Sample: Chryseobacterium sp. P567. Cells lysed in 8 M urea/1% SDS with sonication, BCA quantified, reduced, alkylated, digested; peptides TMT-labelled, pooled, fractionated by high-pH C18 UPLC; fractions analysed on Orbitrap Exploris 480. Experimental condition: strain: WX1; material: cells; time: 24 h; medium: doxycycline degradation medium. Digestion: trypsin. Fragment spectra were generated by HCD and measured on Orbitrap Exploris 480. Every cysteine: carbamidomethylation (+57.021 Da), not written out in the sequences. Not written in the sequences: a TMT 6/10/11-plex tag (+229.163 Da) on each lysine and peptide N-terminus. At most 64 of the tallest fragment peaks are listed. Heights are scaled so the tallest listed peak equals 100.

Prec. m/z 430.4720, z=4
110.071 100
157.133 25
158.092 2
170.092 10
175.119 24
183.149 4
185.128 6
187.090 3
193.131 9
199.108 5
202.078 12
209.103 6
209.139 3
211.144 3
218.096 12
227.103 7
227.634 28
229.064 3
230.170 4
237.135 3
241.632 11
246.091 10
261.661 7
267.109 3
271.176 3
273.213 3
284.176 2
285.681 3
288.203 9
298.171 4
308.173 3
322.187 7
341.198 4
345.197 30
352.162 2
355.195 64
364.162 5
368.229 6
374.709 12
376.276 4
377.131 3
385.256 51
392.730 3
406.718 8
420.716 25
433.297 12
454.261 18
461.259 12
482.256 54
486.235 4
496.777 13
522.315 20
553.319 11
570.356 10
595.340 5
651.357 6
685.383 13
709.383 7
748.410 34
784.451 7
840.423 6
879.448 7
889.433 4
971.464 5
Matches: {"DHINMMPEHPLR": "99%"}
Mods: only the fixed ones
Elemental formula: C71[13C]4H120N21[15N]O20S2
Share of listed intensity explained: 73%
Bonds covered: 11 of 11
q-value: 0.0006
Precursor neutral mass: 1717.859 Da
Identified fragments: 110.071 (imm. H), 355.195 (b4²⁺), 482.256 (b2), 385.256 (y3), 748.410 (y6), 345.197 (b1), 420.716 (b5²⁺), 175.119 (y1), 522.315 (y4), 454.261 (a2), 218.096 (internal NM-CO), 374.709 (y6²⁺), 241.632 (b2²⁺), 246.091 (internal NM), 288.203 (y2), 193.131 (y3²⁺), 879.448 (y7), 261.661 (y4²⁺), 709.383 (b4), 227.103 (internal PE), 368.229 (y3-NH3), 651.357 (y5), 840.423 (b5), 199.108 (internal PE-CO), 971.464 (b6), 364.162 (internal PEH), 595.340 (b3), 183.149 (internal PL-CO), 230.170 (intact tag), 486.235 (b6²⁺), 298.171 (b3²⁺), 271.176 (y2-NH3), 211.144 (internal PL), 377.131 (internal NMM), 267.109 (internal EH), 158.092 (y1-NH3)